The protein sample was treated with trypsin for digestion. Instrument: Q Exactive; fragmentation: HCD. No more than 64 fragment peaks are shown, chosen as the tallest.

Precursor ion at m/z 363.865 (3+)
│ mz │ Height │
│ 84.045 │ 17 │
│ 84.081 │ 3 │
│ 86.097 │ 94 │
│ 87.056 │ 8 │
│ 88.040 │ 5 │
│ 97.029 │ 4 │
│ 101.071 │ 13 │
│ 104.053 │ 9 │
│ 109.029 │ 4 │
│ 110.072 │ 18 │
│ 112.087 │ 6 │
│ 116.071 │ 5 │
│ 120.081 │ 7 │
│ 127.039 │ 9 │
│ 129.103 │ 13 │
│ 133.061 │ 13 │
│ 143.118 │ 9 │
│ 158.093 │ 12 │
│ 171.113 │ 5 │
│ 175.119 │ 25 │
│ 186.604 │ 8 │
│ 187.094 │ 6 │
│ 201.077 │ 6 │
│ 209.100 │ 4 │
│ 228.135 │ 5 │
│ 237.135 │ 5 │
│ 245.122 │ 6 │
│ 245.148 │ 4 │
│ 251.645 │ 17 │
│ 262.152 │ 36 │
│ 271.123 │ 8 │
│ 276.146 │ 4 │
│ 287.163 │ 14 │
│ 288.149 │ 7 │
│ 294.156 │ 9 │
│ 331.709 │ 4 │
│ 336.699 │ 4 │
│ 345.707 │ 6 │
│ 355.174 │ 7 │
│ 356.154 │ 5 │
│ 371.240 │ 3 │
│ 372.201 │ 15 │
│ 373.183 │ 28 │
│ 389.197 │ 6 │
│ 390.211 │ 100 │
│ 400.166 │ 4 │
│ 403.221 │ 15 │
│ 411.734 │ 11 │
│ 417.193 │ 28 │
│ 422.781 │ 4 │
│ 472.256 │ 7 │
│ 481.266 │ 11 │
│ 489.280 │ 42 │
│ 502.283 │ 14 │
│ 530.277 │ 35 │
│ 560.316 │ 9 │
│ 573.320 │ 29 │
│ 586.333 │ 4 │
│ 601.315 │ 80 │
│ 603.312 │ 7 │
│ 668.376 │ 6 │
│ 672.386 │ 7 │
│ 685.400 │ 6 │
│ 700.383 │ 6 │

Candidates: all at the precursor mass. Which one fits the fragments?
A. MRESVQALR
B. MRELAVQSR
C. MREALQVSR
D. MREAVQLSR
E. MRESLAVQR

Answer: B
Series b and y, matched ions: 4 for A, 11 for B, 7 for C, 6 for D and 4 for E.

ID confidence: almost certain, 99%
Ions assigned:
175.119,y1
262.152,y2
390.211,y3
489.280,y4
560.316,y5
288.149,b2
417.193,b3
209.100,b3++
530.277,b4
601.315,b5
700.383,b6
158.093,y1-NH3
245.122,y2-NH3
372.201,y3-H2O
373.183,y3-NH3
186.604,y3-H2O++
187.094,y3-NH3++
472.256,y4-NH3
271.123,b2-NH3
400.166,b3-NH3
389.197,a3
502.283,a4
573.320,a5
672.386,a6
143.118,int(AV-CO)
171.113,int(AV)
228.135,int(VQ)
84.045,immonium E-H2O
86.097,immonium L/I
101.071,immonium Q
104.053,immonium M
112.087,immonium R-NH3